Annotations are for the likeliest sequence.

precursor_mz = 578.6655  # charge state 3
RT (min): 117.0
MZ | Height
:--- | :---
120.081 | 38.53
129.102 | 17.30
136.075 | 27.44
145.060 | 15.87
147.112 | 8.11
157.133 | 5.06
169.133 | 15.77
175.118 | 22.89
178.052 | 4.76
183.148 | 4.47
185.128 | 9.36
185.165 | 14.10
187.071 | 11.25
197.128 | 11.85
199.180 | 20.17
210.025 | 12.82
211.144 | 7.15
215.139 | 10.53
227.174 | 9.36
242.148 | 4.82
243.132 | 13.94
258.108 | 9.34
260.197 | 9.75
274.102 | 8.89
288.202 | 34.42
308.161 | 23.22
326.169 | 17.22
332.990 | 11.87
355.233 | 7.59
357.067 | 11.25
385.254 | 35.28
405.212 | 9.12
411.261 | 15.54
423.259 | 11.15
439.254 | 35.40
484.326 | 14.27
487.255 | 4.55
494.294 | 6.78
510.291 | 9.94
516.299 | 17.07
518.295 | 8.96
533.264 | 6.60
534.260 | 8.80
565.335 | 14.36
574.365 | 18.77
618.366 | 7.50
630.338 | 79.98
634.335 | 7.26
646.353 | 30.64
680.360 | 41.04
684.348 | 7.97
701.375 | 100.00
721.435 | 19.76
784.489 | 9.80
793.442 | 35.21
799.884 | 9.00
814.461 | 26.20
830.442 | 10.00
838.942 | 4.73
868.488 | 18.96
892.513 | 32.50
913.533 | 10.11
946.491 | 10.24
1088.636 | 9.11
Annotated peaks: 147.112 (y1 +K); 260.197 (y2 +L); 423.259 (y3 +Y); 494.294 (y4 +A); 565.335 (y5 +A); 680.360 (y6 +D); 793.442 (y7 +I); 892.513 (y8 +V); 1088.636 (y10 +PV); 227.174 (b2 +IL); 355.233 (b3 +Q); 646.353 (b6 +AGY); 129.102 (y1-H2O); 199.180 (a2); 258.108 (internal DAA); 136.075 (Imm-Y)
Sequence: ILQAGYPVVIDAAYLK [99%]
Formula: C83H132N18O22; Precursor mass error: -1.0 ppm; Share of listed intensity explained: 26%; Cleavages seen: 11 of 15; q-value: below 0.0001; Taxon: Pseudomonas aeruginosa; Residues whose order the peaks leave open: A4-Y6, P7-V8

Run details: The biological material was derived from Pseudomonas aeruginosa PAO1. Recorded for this sample: strain: PAO1; material: cell lysate; medium: iron-starvation medium. Proteolysis: trypsin. Analysis was carried out on Q Exactive.